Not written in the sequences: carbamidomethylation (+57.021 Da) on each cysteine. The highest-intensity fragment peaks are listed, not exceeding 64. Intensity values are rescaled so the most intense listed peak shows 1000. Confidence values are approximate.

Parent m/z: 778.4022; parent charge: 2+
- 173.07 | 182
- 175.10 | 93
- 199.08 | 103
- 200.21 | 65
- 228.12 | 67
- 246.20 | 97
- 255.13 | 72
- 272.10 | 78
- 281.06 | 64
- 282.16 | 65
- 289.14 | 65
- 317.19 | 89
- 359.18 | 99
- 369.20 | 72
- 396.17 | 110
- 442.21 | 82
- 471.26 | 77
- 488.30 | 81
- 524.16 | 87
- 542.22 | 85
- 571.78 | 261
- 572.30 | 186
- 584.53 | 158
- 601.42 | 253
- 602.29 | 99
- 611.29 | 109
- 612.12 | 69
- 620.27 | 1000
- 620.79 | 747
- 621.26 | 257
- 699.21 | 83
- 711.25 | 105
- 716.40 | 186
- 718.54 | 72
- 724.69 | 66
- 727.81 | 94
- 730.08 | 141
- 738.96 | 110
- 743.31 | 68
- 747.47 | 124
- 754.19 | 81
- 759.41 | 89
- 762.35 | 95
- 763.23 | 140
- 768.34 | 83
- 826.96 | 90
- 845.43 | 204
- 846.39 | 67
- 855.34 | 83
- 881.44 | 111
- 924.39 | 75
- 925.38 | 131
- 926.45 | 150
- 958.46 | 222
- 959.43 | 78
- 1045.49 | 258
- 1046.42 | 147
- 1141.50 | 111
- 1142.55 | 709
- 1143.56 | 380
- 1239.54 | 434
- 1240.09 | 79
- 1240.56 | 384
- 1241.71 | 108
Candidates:
1. ATGSPPSLEDLELAR, 99%
PTMs: none | Chemical formula: C66H110N18O25 | Calculated mass: 1554.7890 Da | Precursor mass error: +0.6 ppm | Explained intensity: 53% | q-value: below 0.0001 | Protein: Photosystem I assembly BtpA (Tery_4795, Q10VH8) | Taxon: Trichodesmium erythraeum | Stretches of unproven order: G3-S4
Fragment annotation:
- 173.07 | 182 <b2>
- 175.10 | 93 <y1>
- 199.08 | 103 <unknown>
- 200.21 | 65 <unknown>
- 228.12 | 67 <y2-H2O>
- 246.20 | 97 <y2>
- 255.13 | 72 <unknown>
- 272.10 | 78 <unknown>
- 281.06 | 64 <unknown>
- 282.16 | 65 <unknown>
- 289.14 | 65 <a4>
- 317.19 | 89 <b4>
- 359.18 | 99 <y3>
- 369.20 | 72 <unknown>
- 396.17 | 110 <b5-H2O>
- 442.21 | 82 <unknown>
- 471.26 | 77 <y4-NH3>
- 488.30 | 81 <y4>
- 524.16 | 87 <unknown>
- 542.22 | 85 <unknown>
- 571.78 | 261 <y10²⁺>
- 572.30 | 186 <unknown>
- 584.53 | 158 <unknown>
- 601.42 | 253 <y5>
- 602.29 | 99 <y5+i>
- 611.29 | 109 <unknown>
- 612.12 | 69 <unknown>
- 620.27 | 1000 <y11²⁺>
- 620.79 | 747 <unknown>
- 621.26 | 257 <unknown>
- 699.21 | 83 <unknown>
- 711.25 | 105 <b8>
- 716.40 | 186 <y6>
- 718.54 | 72 <unknown>
- 724.69 | 66 <unknown>
- 727.81 | 94 <unknown>
- 730.08 | 141 <unknown>
- 738.96 | 110 <unknown>
- 743.31 | 68 <y14²⁺>
- 747.47 | 124 <unknown>
- 754.19 | 81 <unknown>
- 759.41 | 89 <unknown>
- 762.35 | 95 <unknown>
- 763.23 | 140 <unknown>
- 768.34 | 83 <unknown>
- 826.96 | 90 <unknown>
- 845.43 | 204 <y7>
- 846.39 | 67 <y7+i>
- 855.34 | 83 <unknown>
- 881.44 | 111 <unknown>
- 924.39 | 75 <unknown>
- 925.38 | 131 <unknown>
- 926.45 | 150 <unknown>
- 958.46 | 222 <y8>
- 959.43 | 78 <y8+i>
- 1045.49 | 258 <y9>
- 1046.42 | 147 <y9+i>
- 1141.50 | 111 <unknown>
- 1142.55 | 709 <y10>
- 1143.56 | 380 <y10+i>
- 1239.54 | 434 <y11>
- 1240.09 | 79 <unknown>
- 1240.56 | 384 <unknown>
- 1241.71 | 108 <unknown>

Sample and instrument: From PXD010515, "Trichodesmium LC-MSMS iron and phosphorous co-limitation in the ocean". Sample from Trichodesmium erythraeum IMS101. Digestion of the proteins employed trypsin. MS used: Orbitrap Fusion. Fragment tolerance: 0.5 m/z.